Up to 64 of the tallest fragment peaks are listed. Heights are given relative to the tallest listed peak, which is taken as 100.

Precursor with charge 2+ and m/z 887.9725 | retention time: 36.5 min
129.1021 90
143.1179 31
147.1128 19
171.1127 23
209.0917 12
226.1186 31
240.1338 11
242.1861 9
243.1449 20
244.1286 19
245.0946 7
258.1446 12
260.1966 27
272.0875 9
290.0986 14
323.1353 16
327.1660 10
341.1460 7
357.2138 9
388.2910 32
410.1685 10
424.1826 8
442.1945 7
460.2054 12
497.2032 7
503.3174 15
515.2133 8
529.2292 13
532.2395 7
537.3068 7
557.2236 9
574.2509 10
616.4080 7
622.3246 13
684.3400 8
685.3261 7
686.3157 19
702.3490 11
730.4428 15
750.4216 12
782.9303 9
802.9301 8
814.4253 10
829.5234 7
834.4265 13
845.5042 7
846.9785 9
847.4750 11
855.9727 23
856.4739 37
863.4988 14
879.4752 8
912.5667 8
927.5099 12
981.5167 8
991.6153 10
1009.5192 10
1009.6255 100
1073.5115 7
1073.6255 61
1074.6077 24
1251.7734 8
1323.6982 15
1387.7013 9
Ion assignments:
| m/z | ion |
|---|---|
| 147.1128 | y1 +K |
| 260.1966 | y2 +L |
| 388.2910 | y3 +K |
| 503.3174 | y4 +D |
| 616.4080 | y5 +L |
| 730.4428 | y6 +N |
| 829.5234 | y7 +V |
| 537.3068 | y9(2+) +PM(ox) |
| 802.9301 | y14(2+) |
| 171.1127 | b2 +GL |
| 258.1446 | b3 +S |
| 460.2054 | b5 +SD |
| 574.2509 | b6 +N |
| 702.3490 | b7 +K |
| 129.1021 | y1-H2O |
| 242.1861 | y2-H2O |
| 240.1338 | b3-H2O |
| 327.1660 | b4-H2O |
| 442.1945 | b5-H2O |
| 557.2236 | b6-NH3 |
| 684.3400 | b7-H2O |
| 685.3261 | b7-NH3 |
| 143.1179 | a2 |
| 855.9727 | precursor-CH4SO(2+) |
| 879.4752 | precursor-NH3(2+) |
| 272.0875 | internal-SSD-H2O |
| 290.0986 | internal-SSD |
| 357.2138 | internal-LDK |
| 686.3157 | internal-PM(ox)VNLD |
| 856.4739 | precursor-CH4SO(2+) 13C |
Top candidate: GLSSDNKPM(ox)VNLDKLK
ID confidence: very strong
Chemical formula: C75H131N21O26S
Calculated mass: 1773.9295 Da
Error: +0.5 ppm
Protein match: SAP domain-containing ribonucleoprotein (SARNP, P82979)
Location: 136-151
Species: Homo sapiens
Order not fixed by the main ion series: G1-L2, S4-D5, P8-M9

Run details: The analysed material came from Homo sapiens. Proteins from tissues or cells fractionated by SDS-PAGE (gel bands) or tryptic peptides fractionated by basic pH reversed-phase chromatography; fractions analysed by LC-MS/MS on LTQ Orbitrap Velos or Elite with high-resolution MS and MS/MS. Sample details: clinical group: histologically normal; time: fetal; material: gut; extract: basic reversed-phase peptide fractionation; method: basic reversed-phase fractionation, LTQ Orbitrap Elite; fraction: 10. Digestion: trypsin. Fragmentation was done with HCD.